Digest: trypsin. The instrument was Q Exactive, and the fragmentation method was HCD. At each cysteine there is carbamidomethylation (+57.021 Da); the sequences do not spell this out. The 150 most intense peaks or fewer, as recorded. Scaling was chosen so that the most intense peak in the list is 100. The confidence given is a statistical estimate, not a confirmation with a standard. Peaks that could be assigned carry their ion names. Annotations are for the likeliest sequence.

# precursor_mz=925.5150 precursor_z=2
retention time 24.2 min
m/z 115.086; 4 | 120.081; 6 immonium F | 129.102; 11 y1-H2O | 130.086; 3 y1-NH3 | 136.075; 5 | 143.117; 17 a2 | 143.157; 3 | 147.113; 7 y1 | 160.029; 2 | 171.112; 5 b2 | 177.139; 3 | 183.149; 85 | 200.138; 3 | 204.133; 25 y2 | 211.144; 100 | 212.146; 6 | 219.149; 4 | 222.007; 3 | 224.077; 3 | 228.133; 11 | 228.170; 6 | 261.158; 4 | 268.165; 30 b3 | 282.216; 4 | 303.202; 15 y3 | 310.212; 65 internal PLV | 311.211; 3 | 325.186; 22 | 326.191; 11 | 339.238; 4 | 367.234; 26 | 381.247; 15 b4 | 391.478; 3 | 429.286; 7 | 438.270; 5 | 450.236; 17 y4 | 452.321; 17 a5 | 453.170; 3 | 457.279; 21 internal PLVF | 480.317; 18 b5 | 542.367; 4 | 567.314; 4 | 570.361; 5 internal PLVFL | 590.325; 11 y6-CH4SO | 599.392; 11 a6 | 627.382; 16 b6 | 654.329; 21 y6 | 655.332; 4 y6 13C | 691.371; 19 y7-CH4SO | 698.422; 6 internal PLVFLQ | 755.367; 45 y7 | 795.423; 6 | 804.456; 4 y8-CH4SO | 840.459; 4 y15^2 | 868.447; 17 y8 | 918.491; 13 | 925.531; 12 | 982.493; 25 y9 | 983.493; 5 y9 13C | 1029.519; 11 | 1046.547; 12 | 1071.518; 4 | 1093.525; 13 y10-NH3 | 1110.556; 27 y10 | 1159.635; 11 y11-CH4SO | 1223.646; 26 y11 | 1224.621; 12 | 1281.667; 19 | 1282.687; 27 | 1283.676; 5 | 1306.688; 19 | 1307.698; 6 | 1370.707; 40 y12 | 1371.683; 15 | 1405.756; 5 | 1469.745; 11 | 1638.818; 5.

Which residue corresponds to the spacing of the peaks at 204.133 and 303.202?
Gap: 99.069 | Match: valine (V) | Residue mass: 99.068

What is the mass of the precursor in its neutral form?
Result 1849.015 Da; calc: (m/z − 1.00728) × 2.

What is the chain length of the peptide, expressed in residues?
Residue count: 17.

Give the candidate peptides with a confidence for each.
  GIPLVFLQNITGFM[Oxidation]VGK | near certain, 99%

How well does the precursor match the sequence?
The calculated m/z comes out at 925.5159, for an error of -0.9 ppm.

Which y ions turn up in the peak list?
y1, y2, y3, y4, y6, y7, y8, y9, y10, y11, y12 and y15.

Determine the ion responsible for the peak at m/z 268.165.
m/z: 268.165 | Ion: b3 | Description: the first 3 residues (GIP), charge 1+